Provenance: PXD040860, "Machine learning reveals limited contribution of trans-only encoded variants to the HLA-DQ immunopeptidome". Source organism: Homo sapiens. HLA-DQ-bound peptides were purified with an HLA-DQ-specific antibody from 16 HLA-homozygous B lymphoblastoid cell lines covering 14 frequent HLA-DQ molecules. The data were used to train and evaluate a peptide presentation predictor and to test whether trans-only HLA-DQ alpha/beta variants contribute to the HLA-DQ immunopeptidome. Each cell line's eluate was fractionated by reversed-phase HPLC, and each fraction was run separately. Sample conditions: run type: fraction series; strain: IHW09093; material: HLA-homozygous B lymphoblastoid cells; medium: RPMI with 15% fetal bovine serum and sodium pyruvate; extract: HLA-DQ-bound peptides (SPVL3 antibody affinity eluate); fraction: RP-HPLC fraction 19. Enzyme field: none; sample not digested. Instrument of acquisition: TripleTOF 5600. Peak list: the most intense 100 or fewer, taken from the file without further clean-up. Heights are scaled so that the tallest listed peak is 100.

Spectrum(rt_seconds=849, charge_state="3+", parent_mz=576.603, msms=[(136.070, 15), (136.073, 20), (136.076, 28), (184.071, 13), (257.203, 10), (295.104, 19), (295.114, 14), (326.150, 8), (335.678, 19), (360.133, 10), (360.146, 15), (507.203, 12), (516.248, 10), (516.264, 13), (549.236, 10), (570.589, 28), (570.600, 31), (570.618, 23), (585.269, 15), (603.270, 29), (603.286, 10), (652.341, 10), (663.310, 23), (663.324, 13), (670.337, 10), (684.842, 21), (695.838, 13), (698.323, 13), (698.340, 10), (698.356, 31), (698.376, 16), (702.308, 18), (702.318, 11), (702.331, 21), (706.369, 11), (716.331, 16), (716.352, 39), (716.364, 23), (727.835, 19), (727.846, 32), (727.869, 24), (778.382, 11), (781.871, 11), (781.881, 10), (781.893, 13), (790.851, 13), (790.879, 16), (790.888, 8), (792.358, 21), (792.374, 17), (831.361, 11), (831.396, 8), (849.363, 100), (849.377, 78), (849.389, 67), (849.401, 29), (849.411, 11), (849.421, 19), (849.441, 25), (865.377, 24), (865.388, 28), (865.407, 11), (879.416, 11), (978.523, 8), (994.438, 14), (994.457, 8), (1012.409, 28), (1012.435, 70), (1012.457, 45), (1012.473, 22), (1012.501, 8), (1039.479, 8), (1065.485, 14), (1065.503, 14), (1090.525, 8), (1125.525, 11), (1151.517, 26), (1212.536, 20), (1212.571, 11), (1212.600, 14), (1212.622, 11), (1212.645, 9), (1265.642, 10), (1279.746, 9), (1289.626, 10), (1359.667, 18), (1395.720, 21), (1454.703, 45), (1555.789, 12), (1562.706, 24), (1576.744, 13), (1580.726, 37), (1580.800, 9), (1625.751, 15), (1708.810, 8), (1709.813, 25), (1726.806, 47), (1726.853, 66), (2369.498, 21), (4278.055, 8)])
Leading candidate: DGTGGKSIYGERFPDE
Reliability: very high, 99%
Mods: none
Formula: C74H110N20O28
Bonds covered: 11 of 15
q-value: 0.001
Protein's organism: Homo sapiens
Observed mass: 1726.787 Da
Order not shown by the fragments: D1-G2, G4-K6, P14-D15
Fragment ions: Imm-Y 136.076, y3 360.146, y4 507.203, b6 516.248, internal-RFPD 516.264, parent-H2O 3+ 570.600, b7-H2O 585.269, b7 603.270, y5 663.310, b13 2+ 684.842, b8-H2O 698.340, b8 716.352, y13 2+ 727.846, y14 2+ 778.382, b15-H2O 2+ 781.871, b15 2+ 790.879, y6 792.358, y7-H2O 831.361, y7 849.377, b9 879.416, y8-H2O 994.438, y8 1012.435, b11 1065.485, y9 1125.525, y10 1212.536, y13 1454.703, y14 1555.789, b15-H2O 1562.706, b15 1580.726